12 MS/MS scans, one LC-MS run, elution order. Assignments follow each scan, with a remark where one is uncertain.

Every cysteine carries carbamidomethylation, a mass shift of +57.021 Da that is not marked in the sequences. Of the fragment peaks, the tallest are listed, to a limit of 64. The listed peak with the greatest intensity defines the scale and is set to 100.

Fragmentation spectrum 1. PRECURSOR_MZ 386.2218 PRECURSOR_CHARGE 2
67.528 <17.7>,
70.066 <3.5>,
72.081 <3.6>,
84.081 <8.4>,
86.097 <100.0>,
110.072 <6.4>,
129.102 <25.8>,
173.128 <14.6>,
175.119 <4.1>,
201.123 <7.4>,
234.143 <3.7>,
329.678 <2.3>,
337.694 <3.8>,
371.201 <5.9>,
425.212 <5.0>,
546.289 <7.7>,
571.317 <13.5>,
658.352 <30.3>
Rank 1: LSSLHSK
Conf.: 90%
Calculated mass: 770.4287 Da
From protein: Propionyl-CoA:succinate CoA transferase (scpC, Q88RH5)
Fragment matches: 84.081 = immonium K-NH3, 86.097 = immonium L/I, 110.072 = immonium H, 129.102 = y1-H2O, 173.128 = a2, 201.123 = b2, 234.143 = y2, 329.678 = y6++, 371.201 = y3, 425.212 = int(SSLH), 571.317 = y5, 658.352 = y6

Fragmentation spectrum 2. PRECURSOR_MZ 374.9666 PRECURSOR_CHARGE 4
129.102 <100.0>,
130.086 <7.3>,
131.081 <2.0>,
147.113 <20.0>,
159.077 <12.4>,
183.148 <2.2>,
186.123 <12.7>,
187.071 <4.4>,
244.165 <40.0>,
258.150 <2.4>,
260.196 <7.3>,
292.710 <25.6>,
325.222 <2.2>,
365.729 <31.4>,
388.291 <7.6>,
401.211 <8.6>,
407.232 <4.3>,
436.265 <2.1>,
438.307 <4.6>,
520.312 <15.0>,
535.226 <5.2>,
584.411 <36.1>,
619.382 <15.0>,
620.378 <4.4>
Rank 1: TGKNPQTGEPVKIK
Conf.: 99%
Calculated mass: 1495.8358 Da
From protein: DNA-binding protein HU-alpha (hupA, Q88C70)
Fragment matches: 129.102 = y1-H2O, 130.086 = y1-NH3, 131.081 = a2, 147.113 = y1, 159.077 = b2, 260.196 = y2, 292.710 = y5++, 325.222 = int(PVK), 388.291 = y3, 401.211 = b4, 436.265 = y8++, 438.307 = int(PVKI), 584.411 = y5

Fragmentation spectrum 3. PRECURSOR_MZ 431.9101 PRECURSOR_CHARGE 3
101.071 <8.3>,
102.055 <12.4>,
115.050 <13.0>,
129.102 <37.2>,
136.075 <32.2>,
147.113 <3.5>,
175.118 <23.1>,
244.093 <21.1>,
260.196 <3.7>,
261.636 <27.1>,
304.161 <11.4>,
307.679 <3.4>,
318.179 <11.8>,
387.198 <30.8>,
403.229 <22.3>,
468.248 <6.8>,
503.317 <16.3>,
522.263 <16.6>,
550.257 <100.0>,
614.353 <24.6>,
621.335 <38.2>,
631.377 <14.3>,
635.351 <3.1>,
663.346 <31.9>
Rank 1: TREYLQDKLK
Conf.: 99%
Calculated mass: 1292.7089 Da
From protein: Small ribosomal subunit protein uS3 (rpsC, Q88QM9)
Fragment matches: 101.071 = immonium Q, 102.055 = immonium E, 129.102 = y1-H2O, 136.075 = immonium Y, 147.113 = y1, 244.093 = int(QD), 260.196 = y2, 307.679 = y5-NH3++, 387.198 = b3, 503.317 = y4, 522.263 = a4, 550.257 = b4, 614.353 = y5-NH3, 631.377 = y5, 635.351 = a5, 663.346 = b5

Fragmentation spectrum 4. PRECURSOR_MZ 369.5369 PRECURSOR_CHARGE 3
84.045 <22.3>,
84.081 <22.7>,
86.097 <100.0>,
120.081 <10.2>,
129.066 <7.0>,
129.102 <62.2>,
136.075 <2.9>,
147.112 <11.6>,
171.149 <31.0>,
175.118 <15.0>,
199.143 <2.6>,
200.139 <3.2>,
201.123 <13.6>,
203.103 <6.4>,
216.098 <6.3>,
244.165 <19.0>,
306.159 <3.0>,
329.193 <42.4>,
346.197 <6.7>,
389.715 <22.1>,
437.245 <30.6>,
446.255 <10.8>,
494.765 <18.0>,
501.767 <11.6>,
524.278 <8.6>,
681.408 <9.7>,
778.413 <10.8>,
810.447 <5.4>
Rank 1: TNLSSFKPGR
Conf.: 90%
Calculated mass: 1105.5880 Da
From protein: Riboflavin synthase (ribC, Q88IT3)
Fragment matches: 84.081 = immonium K-NH3, 86.097 = immonium L/I, 120.081 = immonium F, 175.118 = y1, 201.123 = int(LS), 216.098 = b2, 329.193 = y3, 346.197 = y6++, 389.715 = b7++, 437.245 = y8-H2O++, 446.255 = y8++, 494.765 = y9-NH3++, 778.413 = b7

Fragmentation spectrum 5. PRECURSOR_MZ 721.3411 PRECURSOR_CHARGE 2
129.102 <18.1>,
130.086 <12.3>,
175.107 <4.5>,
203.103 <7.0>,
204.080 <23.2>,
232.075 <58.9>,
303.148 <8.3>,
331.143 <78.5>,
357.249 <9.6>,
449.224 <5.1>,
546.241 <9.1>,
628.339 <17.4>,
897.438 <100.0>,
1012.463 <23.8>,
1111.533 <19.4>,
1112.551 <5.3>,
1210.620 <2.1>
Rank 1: CAVVDPGDAGPVER
Conf.: 90%
Calculated mass: 1440.6667 Da
From protein: Hydroxyacylglutathione hydrolase (gloB, Q88FF3)
Fragment matches: 204.080 = a2, 232.075 = b2, 303.148 = a3, 331.143 = b3, 449.224 = y9++, 628.339 = y6, 897.438 = y9, 1012.463 = y10, 1111.533 = y11

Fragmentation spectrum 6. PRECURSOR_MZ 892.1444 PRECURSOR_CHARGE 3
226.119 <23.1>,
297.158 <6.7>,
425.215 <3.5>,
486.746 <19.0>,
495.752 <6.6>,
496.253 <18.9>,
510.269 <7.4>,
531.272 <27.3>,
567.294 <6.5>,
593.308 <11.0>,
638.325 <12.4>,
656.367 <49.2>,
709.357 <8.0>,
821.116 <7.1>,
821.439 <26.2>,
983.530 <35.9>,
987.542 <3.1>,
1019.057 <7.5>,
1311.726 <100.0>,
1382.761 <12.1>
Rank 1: AAAPQAQAPAAATTAAPGAVDEAAGKAVVK
Conf.: 60%
Fragment matches: 226.119 = int(PQ), 297.158 = int(APQ), 425.215 = int(PQAQ), 496.253 = int(PQAQA), 510.269 = b6, 638.325 = b7, 656.367 = y14++, 709.357 = b8, 983.530 = y22++, 987.542 = y10, 1019.057 = y23++, 1311.726 = y14, 1382.761 = y15

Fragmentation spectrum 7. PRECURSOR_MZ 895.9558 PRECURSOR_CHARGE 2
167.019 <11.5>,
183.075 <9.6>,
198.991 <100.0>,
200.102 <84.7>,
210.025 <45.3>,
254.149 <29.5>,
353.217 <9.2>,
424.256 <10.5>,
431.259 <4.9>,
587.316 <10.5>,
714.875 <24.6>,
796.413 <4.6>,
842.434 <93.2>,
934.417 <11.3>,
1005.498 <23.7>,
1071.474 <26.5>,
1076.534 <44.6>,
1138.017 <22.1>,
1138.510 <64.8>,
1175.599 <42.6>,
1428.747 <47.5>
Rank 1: AQYPGVVAYPQADGQVK
Conf.: 90%
Calculated mass: 1789.8999 Da
From protein: UDP-N-acetylenolpyruvoylglucosamine reductase (murB, Q88LM5)
Fragment matches: 183.075 = b2-NH3, 200.102 = b2, 254.149 = int(PGV), 353.217 = int(PGVV), 424.256 = int(PGVVA), 431.259 = y4, 587.316 = int(PGVVAY), 714.875 = y14++, 796.413 = y15++, 842.434 = y8, 1005.498 = y9, 1076.534 = y10, 1175.599 = y11, 1428.747 = y14

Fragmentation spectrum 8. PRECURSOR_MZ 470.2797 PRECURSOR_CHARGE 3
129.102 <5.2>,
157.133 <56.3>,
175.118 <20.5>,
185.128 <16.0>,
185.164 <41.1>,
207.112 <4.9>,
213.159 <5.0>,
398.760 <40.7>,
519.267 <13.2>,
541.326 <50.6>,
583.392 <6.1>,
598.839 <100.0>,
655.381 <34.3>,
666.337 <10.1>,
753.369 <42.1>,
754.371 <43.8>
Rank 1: VLDGLDGRPLVVR
Conf.: 99%
Calculated mass: 1407.8198 Da
From protein: phosphoenolpyruvate--protein phosphotransferase (fruB, Q88PQ5)
Fragment matches: 175.118 = y1, 185.164 = a2, 213.159 = b2, 398.760 = y7++, 541.326 = y10++, 583.392 = y5, 598.839 = y11++, 655.381 = y12++

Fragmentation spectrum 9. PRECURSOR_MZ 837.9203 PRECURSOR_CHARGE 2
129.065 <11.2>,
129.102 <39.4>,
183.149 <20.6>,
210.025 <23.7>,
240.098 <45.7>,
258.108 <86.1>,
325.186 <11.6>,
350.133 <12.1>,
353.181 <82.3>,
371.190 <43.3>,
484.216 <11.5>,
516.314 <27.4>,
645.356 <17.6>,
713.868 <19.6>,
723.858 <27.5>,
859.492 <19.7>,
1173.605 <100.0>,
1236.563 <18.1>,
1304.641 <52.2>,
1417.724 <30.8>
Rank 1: EQLMGEQTLEGLQAK
Conf.: 90%
Calculated mass: 1673.8294 Da
From protein: Thioredoxin (PP_1646, Q88MC7)
Fragment matches: 129.102 = y1-H2O, 240.098 = b2-H2O, 258.108 = b2, 353.181 = b3-H2O, 371.190 = b3, 484.216 = b4-H2O, 516.314 = y5, 645.356 = y6, 859.492 = y8, 1173.605 = y11, 1304.641 = y12, 1417.724 = y13

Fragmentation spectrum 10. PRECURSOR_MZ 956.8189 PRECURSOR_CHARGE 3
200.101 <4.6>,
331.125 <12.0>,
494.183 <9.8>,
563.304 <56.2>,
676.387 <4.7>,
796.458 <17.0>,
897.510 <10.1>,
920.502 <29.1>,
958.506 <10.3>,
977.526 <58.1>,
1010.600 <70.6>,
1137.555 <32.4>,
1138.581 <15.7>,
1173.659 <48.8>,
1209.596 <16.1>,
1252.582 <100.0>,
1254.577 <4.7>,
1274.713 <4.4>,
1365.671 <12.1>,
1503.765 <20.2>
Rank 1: AQVVRIETLYTNDIDCGPFISDTLK
Conf.: 50%
Runners-up: AQVVRLETLYTNDIDCGPFISDTLK (prob. 50%)
Leucine and isoleucine cannot be told apart here.
Fragment matches (first sequence): 200.101 = b2, 331.125 = int(TND), 494.183 = int(YTND), 563.304 = y5, 676.387 = y6, 796.458 = b7, 897.510 = b8, 920.502 = y8, 977.526 = y9, 1010.600 = b9, 1137.555 = y10, 1173.659 = b10, 1252.582 = y11, 1274.713 = b11, 1365.671 = y12, 1503.765 = b13

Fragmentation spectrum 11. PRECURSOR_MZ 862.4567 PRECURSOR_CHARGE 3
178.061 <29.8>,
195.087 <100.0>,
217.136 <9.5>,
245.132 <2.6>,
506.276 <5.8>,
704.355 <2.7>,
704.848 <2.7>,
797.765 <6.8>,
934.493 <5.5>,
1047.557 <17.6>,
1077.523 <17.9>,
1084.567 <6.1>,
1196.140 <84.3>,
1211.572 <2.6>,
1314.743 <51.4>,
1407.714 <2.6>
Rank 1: GHPSLSAQADGLHPAVLSLIDMTVR
Conf.: 60%
Fragment matches: 195.087 = b2, 506.276 = y4, 797.765 = y23+++, 934.493 = y8, 1047.557 = y20++, 1196.140 = y23++, 1314.743 = y12

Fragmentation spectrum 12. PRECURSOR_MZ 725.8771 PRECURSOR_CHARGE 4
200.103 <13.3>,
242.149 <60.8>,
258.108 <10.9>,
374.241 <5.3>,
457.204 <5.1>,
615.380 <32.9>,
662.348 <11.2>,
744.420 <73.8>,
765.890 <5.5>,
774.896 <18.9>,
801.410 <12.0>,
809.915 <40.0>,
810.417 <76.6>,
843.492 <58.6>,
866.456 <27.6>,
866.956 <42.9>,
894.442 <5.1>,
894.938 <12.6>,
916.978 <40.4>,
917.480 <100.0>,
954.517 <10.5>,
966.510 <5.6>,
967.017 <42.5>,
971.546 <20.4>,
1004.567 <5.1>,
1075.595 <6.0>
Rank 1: AAGEQPWVIGHIAEAAEGAAQVELQNLK
Conf.: 90%
Calculated mass: 2899.4828 Da
From protein: Phosphoribosylformylglycinamidine cyclo-ligase (purM, Q88MA9)
Fragment matches: 200.103 = b3, 258.108 = int(AGE), 374.241 = y3, 457.204 = b5, 615.380 = y5, 744.420 = y6, 765.890 = b15++, 801.410 = b16++, 843.492 = y7, 894.442 = b18++, 954.517 = y8-NH3, 966.510 = y19-NH3++, 971.546 = y8

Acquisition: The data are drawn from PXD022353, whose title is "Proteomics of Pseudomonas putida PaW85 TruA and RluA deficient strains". Biological source: Pseudomonas putida KT2440. Experimental condition: strain: PaW85 (KT2440 isogenic); material: whole cells; genotype: rluA deletion; medium: M9 glucose + casamino acids; time: mid-log phase. Digested with trypsin. These spectra were measured on LTQ Orbitrap XL.